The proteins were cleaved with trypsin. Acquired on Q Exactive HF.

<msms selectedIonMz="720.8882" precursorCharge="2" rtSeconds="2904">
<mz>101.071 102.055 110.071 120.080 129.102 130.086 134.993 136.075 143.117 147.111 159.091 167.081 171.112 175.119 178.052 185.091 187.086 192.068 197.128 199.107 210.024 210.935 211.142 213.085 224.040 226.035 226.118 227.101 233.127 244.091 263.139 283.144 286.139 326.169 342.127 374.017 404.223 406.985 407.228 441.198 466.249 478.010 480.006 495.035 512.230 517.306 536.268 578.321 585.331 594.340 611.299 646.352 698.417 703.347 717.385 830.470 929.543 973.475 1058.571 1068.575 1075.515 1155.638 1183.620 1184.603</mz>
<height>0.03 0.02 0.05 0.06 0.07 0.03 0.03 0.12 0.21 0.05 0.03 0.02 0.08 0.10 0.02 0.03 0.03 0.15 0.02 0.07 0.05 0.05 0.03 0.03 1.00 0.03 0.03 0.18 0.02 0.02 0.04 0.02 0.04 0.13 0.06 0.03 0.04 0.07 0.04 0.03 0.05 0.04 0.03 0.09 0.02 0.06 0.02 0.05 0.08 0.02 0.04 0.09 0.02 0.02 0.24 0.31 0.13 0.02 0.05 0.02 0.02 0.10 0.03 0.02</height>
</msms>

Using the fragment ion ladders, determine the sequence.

Since the precursor at m/z 720.8882 has charge 2+, its neutral mass is 1439.762 Da.

y series | from C-terminus | start H2O + H+ (19.018):
y1 175.119: +156.101 = R
y3 404.223: +229.104 = a gap (could be Q + T, in either order)
y4 517.306: +113.083 = L/I
y5 646.352: +129.046 = E
y6 717.385: +71.033 = A
y7 830.470: +113.085 = L/I
y8 929.543: +99.073 = V
y9 1058.571: +129.028 = E
y10 1155.638: +97.067 = P
End of the y ladder to MH+: 285.13 = a gap (could be E + R, or V + W, in either order)

From the N-terminus, the b series, with one proton (1.007) as its origin:
b2 171.112: +170.105 = a gap (could be A + V, or G + L/I, in either order)
b3 286.139: +115.027 = D
b5 512.230: +226.091 = a gap (could be E + P, in either order)
b6 611.299: +99.069 = V

The steps fix <170.105>DPEVLAEL<229.104>R, where a mass stands for residues that they leave open. Leu and Ile weigh the same, so both are written L.

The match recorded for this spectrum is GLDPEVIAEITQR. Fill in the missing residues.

The gap of 170.105 is GL, calculated 170.106.
The gap of 229.104 is TQ, calculated 229.106.
The whole peptide comes to 1439.762 Da, against 1439.762 measured.

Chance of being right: 99%
Fragment assignments: Imm-Q = 101.071; Imm-E = 102.055; a2 = 143.117; b2 = 171.112; y1 = 175.119; b3 = 286.139; int. LDP = 326.169; int. DPE = 342.127; y3 = 404.223; y7-NH3²⁺ = 407.228; int. DPEV = 441.198; b5 = 512.230; y4 = 517.306; y10²⁺ = 578.321; b6 = 611.299; y5 = 646.352; y6 = 717.385; y7 = 830.470; y8 = 929.543; y9 = 1058.571; y10 = 1155.638